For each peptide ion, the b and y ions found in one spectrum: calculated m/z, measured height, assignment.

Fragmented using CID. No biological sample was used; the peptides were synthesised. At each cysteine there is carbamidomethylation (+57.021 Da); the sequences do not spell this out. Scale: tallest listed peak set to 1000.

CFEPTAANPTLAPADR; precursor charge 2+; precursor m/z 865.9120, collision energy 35
529.273=1000 y5
458.236=853 y4
840.457=793 y8
1294.675=775 y13
1273.588=673 b12
1202.551=667 b11
954.500=490 y9
647.841=383 y13²⁺
437.149=328 b3
1025.537=318 y10
777.324=280 b7
891.367=272 b8
706.286=168 b6
712.362=134 y14²⁺
1096.575=102 y11
642.357=74 y6
308.106=68 b2
1423.718=67 y14
743.405=44 y7
1089.467=36 b10
635.249=33 b5
1556.705=22 b15
1197.622=20 y12
290.146=15 y2
361.183=13 y3
1370.641=11 b13
988.419=11 b9
534.202=10 b4
1441.678=8 b14
599.315=5 y12²⁺
513.272=5 y10²⁺
785.897=3 y15²⁺
1570.786=2 y15

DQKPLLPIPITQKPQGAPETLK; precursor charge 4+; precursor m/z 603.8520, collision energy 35
503.287=1000 y14³⁺
754.428=658 y14²⁺
905.545=182 b8
453.276=168 b8²⁺
396.734=97 b7²⁺
649.359=51 y12²⁺
705.901=44 y13²⁺
695.409=43 b6
723.772=18 y20³⁺
859.496=15 y16²⁺
558.345=12 b10²⁺
681.073=10 y19³⁺
582.325=9 b5
792.461=9 b7
810.970=7 y15²⁺
470.759=7 y9²⁺
470.937=7 y13³⁺
244.093=5 b2
348.208=3 b6²⁺
587.340=3 y5
585.677=3 b16³⁺
715.398=2 y7
573.333=2 y16³⁺
940.510=2 y9
469.241=2 b4
718.404=2 b20³⁺
372.188=1 b3
766.458=1 y21³⁺
491.633=1 b13³⁺
736.945=1 b13²⁺
658.377=1 y6
433.242=1 y12³⁺
672.898=1 b12²⁺
422.232=1 y8²⁺
684.721=1 b19³⁺
399.559=1 y11³⁺
490.287=1 y4
608.869=1 b11²⁺
609.356=1 b17³⁺
523.984=1 b14³⁺
1002.598=1 b9
843.457=1 y8
294.174=1 y5²⁺
785.472=1 b14²⁺
358.203=1 y7²⁺
849.501=1 b15²⁺
361.245=1 y3
260.197=1 y2
566.670=1 b15³⁺
540.982=1 y15³⁺
235.124=1 b4²⁺
598.835=1 y11²⁺
181.126=1 y3²⁺
329.692=1 y6²⁺
1021.106=1 y19²⁺
1216.730=1 b11
1115.682=1 b10
1410.795=1 y13
972.580=1 y18²⁺

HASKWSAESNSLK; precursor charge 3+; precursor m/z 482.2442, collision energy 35
654.333=1000 y12²⁺
649.810=844 b12²⁺
461.272=782 y4
593.268=732 b11²⁺
209.103=730 b2
835.416=665 y8
677.346=618 y6
418.211=597 y8²⁺
424.230=590 b4
618.815=554 y11²⁺
748.384=547 y7
548.304=485 y5
449.214=402 b8²⁺
768.379=386 b7
384.693=354 b7²⁺
549.752=342 b10²⁺
305.658=333 b5²⁺
349.174=270 b6²⁺
147.113=247 y1
610.310=218 b5
339.177=196 y6²⁺
575.299=184 y10²⁺
511.251=183 y9²⁺
260.197=177 y2
296.135=175 b3
347.229=122 y3
1021.495=88 y9
231.140=67 y4²⁺
697.342=65 b6
212.619=54 b4²⁺
492.730=53 b9²⁺
174.118=37 y3²⁺
897.421=29 b8
1098.496=15 b10
984.453=12 b9

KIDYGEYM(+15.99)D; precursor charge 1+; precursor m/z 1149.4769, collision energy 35
869.404=1000 b7
706.341=721 b6
793.271=670 y6
1016.439=596 b8
908.298=198 y7
444.144=149 y3
1021.382=147 y8
520.277=133 b4
577.298=77 b5
630.208=67 y5
357.213=22 b3
573.186=22 y4

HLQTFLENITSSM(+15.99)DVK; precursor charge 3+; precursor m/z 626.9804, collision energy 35
783.355=1000 y7
548.793=905 b9²⁺
599.317=560 b10²⁺
682.308=393 y6
866.914=304 b15²⁺
983.495=260 b8
595.276=203 y5
492.251=179 b8²⁺
740.409=135 b6
869.452=130 b7
896.439=114 y8
570.266=95 y10²⁺
435.229=82 b7²⁺
505.745=76 y9²⁺
508.244=73 y4
448.723=62 y8²⁺
392.181=49 y7²⁺
817.380=46 b14²⁺
1096.579=45 b9
1010.482=40 y9
370.708=39 b6²⁺
361.208=38 y3
246.181=34 y2
480.257=29 b4
759.867=26 b13²⁺
314.166=25 b5²⁺
871.438=22 y15²⁺
251.150=18 b2
379.209=17 b3
642.833=16 b11²⁺
686.349=14 b12²⁺
700.342=13 y12²⁺
1139.525=7 y10
1197.626=4 b10
814.895=4 y14²⁺
627.325=3 b5
1252.609=3 y11
626.808=3 y11²⁺
298.141=2 y5²⁺
1284.658=2 b11
181.108=1 y3²⁺

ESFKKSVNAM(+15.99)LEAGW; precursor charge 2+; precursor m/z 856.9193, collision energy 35
754.874=1000 b14²⁺
792.398=792 y14²⁺
690.845=734 b12²⁺
806.441=583 b7
726.364=570 b13²⁺
722.318=434 y6
991.521=390 b9
748.882=322 y13²⁺
1221.593=317 y11
920.484=308 b8
1138.556=297 b10
575.282=287 y5
620.340=278 b5
1251.640=254 b11
907.398=247 y8
675.348=198 y12²⁺
1006.466=176 y9
333.156=176 y3
793.355=175 y7
626.324=165 b11²⁺
1093.498=157 y10
1380.683=151 b12
462.198=128 y4
707.372=123 b6
492.245=119 b4
611.300=109 y11²⁺
262.119=85 y2
1508.741=38 b14
1496.757=30 y13
1349.688=21 y12
496.264=19 b9²⁺
1451.720=17 b13
364.150=9 b3

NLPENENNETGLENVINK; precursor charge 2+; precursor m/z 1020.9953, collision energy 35
907.432=1000 y16²⁺
987.547=52 y9
886.499=47 y8
963.974=34 y17²⁺
1344.675=31 y12
716.394=30 y6
587.351=28 y5
1230.632=22 y11
374.240=18 y3
1667.751=18 b15
1116.589=16 y10
1813.856=16 y16
1587.761=15 y14
1473.718=14 y13
1780.835=14 b16
1454.639=12 b13
1155.491=12 b10
1325.597=11 b12
794.384=10 y14²⁺
829.478=10 y7
1054.444=9 b9
697.315=9 b6
473.308=8 y4
811.358=8 b7
1568.682=6 b14
925.401=5 b8
1894.878=4 b17
1716.803=3 y15
454.230=3 b4
1212.513=2 b11
858.905=2 y15²⁺
568.273=1 b5
325.187=1 b3
737.363=1 y13²⁺
615.820=1 y11²⁺
494.277=1 y9²⁺

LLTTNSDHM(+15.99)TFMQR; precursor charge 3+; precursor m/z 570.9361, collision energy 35
692.293=1000 y11²⁺
483.718=835 y7²⁺
227.175=747 b2
641.769=589 y10²⁺
799.359=589 y13²⁺
541.231=216 y8²⁺
682.334=187 y5
434.218=180 y3
584.747=177 y9²⁺
328.223=112 b3
415.188=101 y6²⁺
581.286=81 y4
745.373=69 b7
630.346=56 b6
441.719=53 b8²⁺
175.119=50 y1
704.815=47 b12²⁺
829.370=46 y6
882.432=42 b8
429.271=42 b4
768.845=39 b13²⁺
966.428=34 y7
565.761=21 b10²⁺
341.671=18 y5²⁺
303.178=17 y2
1081.455=10 y8
291.147=7 y4²⁺
1168.487=4 y9
1130.515=3 b10
1029.467=2 b9